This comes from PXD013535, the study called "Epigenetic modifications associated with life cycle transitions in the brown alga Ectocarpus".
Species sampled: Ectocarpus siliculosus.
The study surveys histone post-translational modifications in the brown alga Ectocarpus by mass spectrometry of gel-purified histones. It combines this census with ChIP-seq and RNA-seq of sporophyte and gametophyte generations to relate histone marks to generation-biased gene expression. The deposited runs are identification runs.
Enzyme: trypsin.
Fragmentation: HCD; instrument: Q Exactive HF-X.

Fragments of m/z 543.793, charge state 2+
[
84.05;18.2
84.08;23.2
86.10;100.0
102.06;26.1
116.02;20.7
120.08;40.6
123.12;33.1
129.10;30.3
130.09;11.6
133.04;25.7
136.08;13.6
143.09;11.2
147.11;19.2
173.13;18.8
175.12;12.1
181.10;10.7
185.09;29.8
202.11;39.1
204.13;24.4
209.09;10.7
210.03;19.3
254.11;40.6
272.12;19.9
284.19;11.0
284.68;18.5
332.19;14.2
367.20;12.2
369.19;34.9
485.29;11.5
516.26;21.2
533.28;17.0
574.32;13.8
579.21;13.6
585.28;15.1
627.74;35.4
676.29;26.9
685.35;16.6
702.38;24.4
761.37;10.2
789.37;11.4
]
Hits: {"PSSLLVEGER": "about even"}
Neutral mass: 1085.571 Da
Annotation:
[
84.05;18.2 <imm. E-H2O>
84.08;23.2 <none>
86.10;100.0 <imm. L/I>
102.06;26.1 <imm. E>
116.02;20.7 <none>
120.08;40.6 <none>
123.12;33.1 <none>
129.10;30.3 <none>
130.09;11.6 <none>
133.04;25.7 <none>
136.08;13.6 <none>
143.09;11.2 <none>
147.11;19.2 <none>
173.13;18.8 <none>
175.12;12.1 <y1+>
181.10;10.7 <none>
185.09;29.8 <b2+>
202.11;39.1 <none>
204.13;24.4 <none>
209.09;10.7 <none>
210.03;19.3 <none>
254.11;40.6 <b3-H2O+>
272.12;19.9 <b3+>
284.19;11.0 <none>
284.68;18.5 <none>
332.19;14.2 <none>
367.20;12.2 <b4-H2O+>
369.19;34.9 <none>
485.29;11.5 <none>
516.26;21.2 <none>
533.28;17.0 <none>
574.32;13.8 <none>
579.21;13.6 <none>
585.28;15.1 <none>
627.74;35.4 <none>
676.29;26.9 <none>
685.35;16.6 <y6-NH3+>
702.38;24.4 <y6+>
761.37;10.2 <none>
789.37;11.4 <none>
]